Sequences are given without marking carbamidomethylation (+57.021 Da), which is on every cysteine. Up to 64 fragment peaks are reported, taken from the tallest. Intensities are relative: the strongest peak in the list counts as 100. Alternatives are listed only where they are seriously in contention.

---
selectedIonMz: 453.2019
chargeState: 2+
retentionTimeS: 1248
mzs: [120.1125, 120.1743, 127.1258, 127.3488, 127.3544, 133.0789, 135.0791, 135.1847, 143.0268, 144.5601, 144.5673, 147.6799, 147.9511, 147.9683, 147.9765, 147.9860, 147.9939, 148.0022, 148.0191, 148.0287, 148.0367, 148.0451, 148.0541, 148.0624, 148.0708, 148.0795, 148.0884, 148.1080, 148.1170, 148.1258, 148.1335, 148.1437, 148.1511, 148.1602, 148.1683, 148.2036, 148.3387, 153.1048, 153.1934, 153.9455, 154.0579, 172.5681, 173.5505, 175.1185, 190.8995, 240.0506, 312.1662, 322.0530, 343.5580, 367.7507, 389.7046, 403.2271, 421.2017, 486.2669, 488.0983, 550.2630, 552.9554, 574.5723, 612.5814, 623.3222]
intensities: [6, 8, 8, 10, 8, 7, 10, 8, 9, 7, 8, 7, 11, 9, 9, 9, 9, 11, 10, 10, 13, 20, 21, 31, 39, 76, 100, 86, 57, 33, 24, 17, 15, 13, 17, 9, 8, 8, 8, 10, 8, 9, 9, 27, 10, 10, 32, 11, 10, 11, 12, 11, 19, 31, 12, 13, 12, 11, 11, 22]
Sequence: M[Oxidation]AHM[Oxidation]IDR
Match confidence: 90%
Modified residues: oxidation on M1 and oxidation on M4 | Theoretical neutral mass: 904.3895 Da | Intensity explained: 11% | Backbone bonds with an ion: 3 of 6 | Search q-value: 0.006 | Measured neutral mass: 904.389 Da | Residues whose order the peaks leave open: M1-H3, I5-D6
Peak labels:
| m/z | ion |
|---|---|
| 175.1185 | y1 |
| 403.2271 | y3 |
| 550.2630 | y4 |
| 486.2669 | y4-CH4SO |
| 623.3222 | y5-CH4SO |
| 421.2017 | precursor-CH4SO++ |

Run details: Proteolysis was carried out with trypsin. Analysis was carried out on Orbitrap Fusion.